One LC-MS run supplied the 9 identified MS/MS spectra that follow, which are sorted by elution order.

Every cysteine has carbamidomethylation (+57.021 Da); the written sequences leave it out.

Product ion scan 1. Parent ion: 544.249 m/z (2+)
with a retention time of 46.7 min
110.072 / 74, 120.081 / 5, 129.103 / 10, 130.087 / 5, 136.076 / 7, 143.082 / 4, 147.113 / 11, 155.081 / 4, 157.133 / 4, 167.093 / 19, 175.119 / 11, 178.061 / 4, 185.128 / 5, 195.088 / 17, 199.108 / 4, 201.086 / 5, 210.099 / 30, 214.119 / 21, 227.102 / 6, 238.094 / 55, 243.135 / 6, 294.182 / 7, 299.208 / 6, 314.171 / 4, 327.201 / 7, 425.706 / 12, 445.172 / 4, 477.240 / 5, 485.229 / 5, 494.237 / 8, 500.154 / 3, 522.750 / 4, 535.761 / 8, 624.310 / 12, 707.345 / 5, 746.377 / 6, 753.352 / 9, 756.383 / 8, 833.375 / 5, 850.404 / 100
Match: [Carbamyl]-GHPEFSTNR
Estimated confidence: 99%
Labelled peaks: 175.119: y(1) | 477.240: y(4) | 624.310: y(5) | 753.352: y(6) | 850.404: y(7) | 425.706: y(7) 2+ | 494.237: y(8) 2+ | 238.094: b(2) | 833.375: y(7)-NH3 | 485.229: y(8)-H2O 2+ | 210.099: a(2) | 199.108: int(PE-CO) | 227.102: int(PE) | 110.072: imm(H) | 120.081: imm(F)

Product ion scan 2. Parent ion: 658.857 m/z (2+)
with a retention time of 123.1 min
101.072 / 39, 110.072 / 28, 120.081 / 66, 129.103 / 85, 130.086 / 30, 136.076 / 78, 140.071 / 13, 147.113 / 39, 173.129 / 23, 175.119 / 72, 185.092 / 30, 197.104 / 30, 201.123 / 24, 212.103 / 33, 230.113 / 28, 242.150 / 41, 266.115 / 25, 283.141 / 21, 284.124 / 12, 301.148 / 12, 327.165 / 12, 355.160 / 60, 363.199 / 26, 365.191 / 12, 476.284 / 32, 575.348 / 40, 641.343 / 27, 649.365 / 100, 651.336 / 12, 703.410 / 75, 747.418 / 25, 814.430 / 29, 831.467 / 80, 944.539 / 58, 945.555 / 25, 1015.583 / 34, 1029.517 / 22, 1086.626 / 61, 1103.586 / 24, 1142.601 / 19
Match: QTAALQQVLSTR as its M+1 isotope
Estimated confidence: 90%
Labelled peaks: 175.119: y(1) | 363.199: y(3) | 476.284: y(4) | 575.348: y(5) | 703.410: y(6) | 831.467: y(7) | 944.539: y(8) | 1015.583: y(9) | 1086.626: y(10) | 230.113: b(2) | 301.148: b(3) | 814.430: y(7)-NH3 | 212.103: b(2)-H2O | 283.141: b(3)-H2O | 284.124: b(3)-NH3 | 355.160: b(4)-NH3 | 101.072: a(1) | 649.365: precursor-H2O 2+ | 173.129: int(LS-CO) | 201.123: int(LS) | 242.150: int(LQ)

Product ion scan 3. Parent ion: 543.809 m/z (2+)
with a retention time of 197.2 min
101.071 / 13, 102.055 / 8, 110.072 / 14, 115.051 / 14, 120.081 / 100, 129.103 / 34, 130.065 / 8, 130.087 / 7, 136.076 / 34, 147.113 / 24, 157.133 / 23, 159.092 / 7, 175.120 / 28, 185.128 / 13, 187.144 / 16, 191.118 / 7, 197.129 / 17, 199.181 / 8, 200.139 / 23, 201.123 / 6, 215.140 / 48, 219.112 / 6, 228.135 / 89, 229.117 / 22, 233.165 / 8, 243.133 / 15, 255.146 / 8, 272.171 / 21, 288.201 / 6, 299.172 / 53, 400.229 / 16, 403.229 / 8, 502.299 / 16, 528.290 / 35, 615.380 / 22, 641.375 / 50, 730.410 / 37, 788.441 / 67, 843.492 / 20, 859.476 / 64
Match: [Carbamyl]-AIAFLQQPR
Estimated confidence: 99%
Labelled peaks: 175.120: y(1) | 272.171: y(2) | 400.229: y(3) | 528.290: y(4) | 641.375: y(5) | 788.441: y(6) | 859.476: y(7) | 115.051: b(1) | 228.135: b(2) | 299.172: b(3) | 255.146: y(2)-NH3 | 200.139: a(2) | 157.133: int(IA-CO) | 185.128: int(IA) | 191.118: int(AF-CO) | 219.112: int(AF) | 101.071: imm(Q) | 120.081: imm(F)

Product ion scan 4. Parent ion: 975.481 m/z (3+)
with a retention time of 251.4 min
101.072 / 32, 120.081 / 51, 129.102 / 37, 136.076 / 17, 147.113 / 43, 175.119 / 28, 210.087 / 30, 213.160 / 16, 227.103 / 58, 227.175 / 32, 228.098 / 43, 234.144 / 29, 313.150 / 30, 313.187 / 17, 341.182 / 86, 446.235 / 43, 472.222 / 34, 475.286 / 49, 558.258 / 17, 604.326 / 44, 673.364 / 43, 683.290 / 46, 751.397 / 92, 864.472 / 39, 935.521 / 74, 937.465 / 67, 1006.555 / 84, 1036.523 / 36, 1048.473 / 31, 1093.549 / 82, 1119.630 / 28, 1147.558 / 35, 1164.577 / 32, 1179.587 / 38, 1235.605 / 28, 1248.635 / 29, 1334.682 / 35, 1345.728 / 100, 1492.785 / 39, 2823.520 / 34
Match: [Carbamyl]-SPLMSEFQSQISSNPELAAIFESIQK
Estimated confidence: 90%
Labelled peaks: 147.113: y(1) | 475.286: y(4) | 604.326: y(5) | 751.397: y(6) | 864.472: y(7) | 935.521: y(8) | 1006.555: y(9) | 1119.630: y(10) | 1345.728: y(12) | 673.364: y(12) 2+ | 228.098: b(2) | 341.182: b(3) | 472.222: b(4) | 129.102: y(1)-H2O | 1036.523: y(19)-H2O 2+ | 210.087: b(2)-H2O | 313.187: a(3) | 227.103: int(PE) | 558.258: int(PLMSE) | 101.072: imm(Q) | 120.081: imm(F)

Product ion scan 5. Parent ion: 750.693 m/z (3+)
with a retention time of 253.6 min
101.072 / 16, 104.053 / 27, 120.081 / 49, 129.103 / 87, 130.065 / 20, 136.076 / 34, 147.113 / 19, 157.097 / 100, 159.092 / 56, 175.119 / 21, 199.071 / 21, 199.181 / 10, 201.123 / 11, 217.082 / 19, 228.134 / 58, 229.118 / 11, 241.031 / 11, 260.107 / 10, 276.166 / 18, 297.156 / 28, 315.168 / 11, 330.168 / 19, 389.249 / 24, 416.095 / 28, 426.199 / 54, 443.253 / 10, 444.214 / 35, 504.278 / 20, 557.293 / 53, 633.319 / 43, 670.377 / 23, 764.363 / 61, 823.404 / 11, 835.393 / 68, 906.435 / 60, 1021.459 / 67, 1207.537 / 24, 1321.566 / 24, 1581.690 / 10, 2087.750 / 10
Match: [Carbamyl]-LASEILMQNWDAAMEDLTR
Estimated confidence: 99%
Labelled peaks: 175.119: y(1) | 276.166: y(2) | 389.249: y(3) | 504.278: y(4) | 633.319: y(5) | 764.363: y(6) | 835.393: y(7) | 906.435: y(8) | 1021.459: y(9) | 1207.537: y(10) | 1321.566: y(11) | 157.097: b(1) | 228.134: b(2) | 315.168: b(3) | 444.214: b(4) | 557.293: b(5) | 670.377: b(6) | 297.156: b(3)-H2O | 426.199: b(4)-H2O | 129.103: a(1) | 199.071: int(SE-H2O) | 201.123: int(DL-CO) | 217.082: int(SE) | 229.118: int(DL) | 260.107: int(MQ) | 330.168: int(SEI) | 443.253: int(SEIL) | 101.072: imm(Q) | 104.053: imm(M) | 159.092: imm(W)

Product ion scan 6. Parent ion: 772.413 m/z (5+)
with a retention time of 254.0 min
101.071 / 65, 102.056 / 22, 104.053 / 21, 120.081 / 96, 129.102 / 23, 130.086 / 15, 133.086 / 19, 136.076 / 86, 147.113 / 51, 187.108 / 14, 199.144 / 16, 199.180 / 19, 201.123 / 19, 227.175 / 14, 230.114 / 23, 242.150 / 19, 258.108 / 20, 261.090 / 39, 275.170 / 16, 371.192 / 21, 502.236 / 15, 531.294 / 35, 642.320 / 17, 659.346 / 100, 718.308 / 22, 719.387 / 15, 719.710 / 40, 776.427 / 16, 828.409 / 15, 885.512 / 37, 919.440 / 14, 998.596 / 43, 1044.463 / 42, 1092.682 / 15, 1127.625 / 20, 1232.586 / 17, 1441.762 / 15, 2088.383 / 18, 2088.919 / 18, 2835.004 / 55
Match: MEAGLSELSGSVAQTVTQLQTTLASVQELLIQQQQK
Estimated confidence: 90%
Labelled peaks: 147.113: y(1) | 275.170: y(2) | 531.294: y(4) | 659.346: y(5) | 885.512: y(7) | 998.596: y(8) | 1127.625: y(9) | 261.090: b(2) | 502.236: b(5) | 718.308: b(7) | 1232.586: b(13) | 129.102: y(1)-H2O | 130.086: y(1)-NH3 | 642.320: y(5)-NH3 | 1044.463: b(11)-H2O | 187.108: int(SV) | 199.180: int(LL-CO) | 201.123: int(LS) | 227.175: int(LL) | 230.114: int(QT) | 242.150: int(QL) | 258.108: int(QE) | 371.192: int(QEL) | 101.071: imm(Q) | 102.056: imm(E) | 104.053: imm(M)

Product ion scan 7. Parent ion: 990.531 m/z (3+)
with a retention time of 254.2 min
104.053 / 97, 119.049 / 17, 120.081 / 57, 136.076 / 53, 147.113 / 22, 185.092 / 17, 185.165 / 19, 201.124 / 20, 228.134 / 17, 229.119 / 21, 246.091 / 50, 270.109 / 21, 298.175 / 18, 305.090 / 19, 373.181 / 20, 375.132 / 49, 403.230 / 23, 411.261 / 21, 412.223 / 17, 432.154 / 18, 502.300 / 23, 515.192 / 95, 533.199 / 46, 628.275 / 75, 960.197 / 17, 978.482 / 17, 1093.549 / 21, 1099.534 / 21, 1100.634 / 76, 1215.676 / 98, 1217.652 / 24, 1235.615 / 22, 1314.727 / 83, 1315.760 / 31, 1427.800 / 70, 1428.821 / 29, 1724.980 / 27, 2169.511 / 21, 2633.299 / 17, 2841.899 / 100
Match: [Carbamyl]-AMEGTIDGSLINPTVIVDPFQILVAANK
Estimated confidence: 90%
Labelled peaks: 147.113: y(1) | 403.230: y(4) | 502.300: y(5) | 1100.634: y(10) | 1215.676: y(11) | 1314.727: y(12) | 1427.800: y(13) | 1724.980: y(16) | 246.091: b(2) | 375.132: b(3) | 432.154: b(4) | 533.199: b(5) | 515.192: b(5)-H2O | 628.275: b(6)-H2O | 201.124: int(SL) | 228.134: int(IN) | 229.119: int(ID) | 298.175: int(PTV) | 411.261: int(PTVI) | 104.053: imm(M) | 120.081: imm(F)

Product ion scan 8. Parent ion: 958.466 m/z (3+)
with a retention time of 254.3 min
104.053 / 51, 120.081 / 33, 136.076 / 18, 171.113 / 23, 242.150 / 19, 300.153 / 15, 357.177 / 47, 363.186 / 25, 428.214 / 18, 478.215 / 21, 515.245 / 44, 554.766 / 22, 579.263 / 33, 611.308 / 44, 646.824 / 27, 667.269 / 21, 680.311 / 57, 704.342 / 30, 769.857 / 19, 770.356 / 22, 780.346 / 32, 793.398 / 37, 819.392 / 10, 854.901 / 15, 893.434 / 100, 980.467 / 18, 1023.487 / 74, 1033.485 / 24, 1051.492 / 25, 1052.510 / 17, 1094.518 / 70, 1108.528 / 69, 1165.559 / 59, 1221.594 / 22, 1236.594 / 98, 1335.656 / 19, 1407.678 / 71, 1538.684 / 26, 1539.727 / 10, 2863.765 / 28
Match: [Carbamyl]-DLEEHIISAGLADMVAAAETITTDSEK
Estimated confidence: 99%
Labelled peaks: 363.186: y(3) | 478.215: y(4) | 579.263: y(5) | 680.311: y(6) | 793.398: y(7) | 1023.487: y(9) | 1094.518: y(10) | 1165.559: y(11) | 1236.594: y(12) | 1335.656: y(13) | 667.269: b(5) | 780.346: b(6) | 893.434: b(7) | 980.467: b(8) | 1051.492: b(9) | 1108.528: b(10) | 554.766: b(10) 2+ | 1221.594: b(11) | 611.308: b(11) 2+ | 646.824: b(12) 2+ | 1407.678: b(13) | 704.342: b(13) 2+ | 769.857: b(14) 2+ | 819.392: b(15) 2+ | 854.901: b(16) 2+ | 1033.485: b(9)-H2O | 171.113: int(GL) | 242.150: int(AGL) | 300.153: int(LAD) | 357.177: int(GLAD) | 104.053: imm(M) | 770.356: b(14) 2+ M+1

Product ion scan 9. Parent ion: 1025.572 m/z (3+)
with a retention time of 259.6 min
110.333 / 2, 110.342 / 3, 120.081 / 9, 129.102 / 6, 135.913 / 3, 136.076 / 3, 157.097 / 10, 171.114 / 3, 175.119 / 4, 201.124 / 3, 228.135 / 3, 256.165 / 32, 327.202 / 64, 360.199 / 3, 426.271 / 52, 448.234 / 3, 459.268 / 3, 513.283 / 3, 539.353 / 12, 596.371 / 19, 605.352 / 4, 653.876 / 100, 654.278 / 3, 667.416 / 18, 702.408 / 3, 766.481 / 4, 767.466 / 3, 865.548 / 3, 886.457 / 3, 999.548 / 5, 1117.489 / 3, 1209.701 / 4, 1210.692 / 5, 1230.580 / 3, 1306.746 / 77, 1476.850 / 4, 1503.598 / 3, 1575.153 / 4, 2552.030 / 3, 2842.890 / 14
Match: [Carbamyl]-IVAVIGAVVDVQFDEGLPPILNALEVQGR
Estimated confidence: 99%
Labelled peaks: 175.119: y(1) | 360.199: y(3) | 459.268: y(4) | 999.548: y(9) | 1209.701: y(11) | 605.352: y(11) 2+ | 1306.746: y(12) | 653.876: y(12) 2+ | 1476.850: y(14) | 157.097: b(1) | 256.165: b(2) | 327.202: b(3) | 426.271: b(4) | 539.353: b(5) | 596.371: b(6) | 667.416: b(7) | 766.481: b(8) | 865.548: b(9) | 129.102: a(1) | 171.114: int(VA) | 228.135: int(VQ) | 120.081: imm(F)

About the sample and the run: Sample organism: Homo sapiens. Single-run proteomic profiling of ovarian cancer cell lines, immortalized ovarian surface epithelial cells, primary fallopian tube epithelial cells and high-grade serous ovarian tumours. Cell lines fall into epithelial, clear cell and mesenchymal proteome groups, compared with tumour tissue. Experimental condition: material: cell line; strain: TOV112DR. The protein sample was treated with trypsin for digestion. Which fragmentation method? HCD.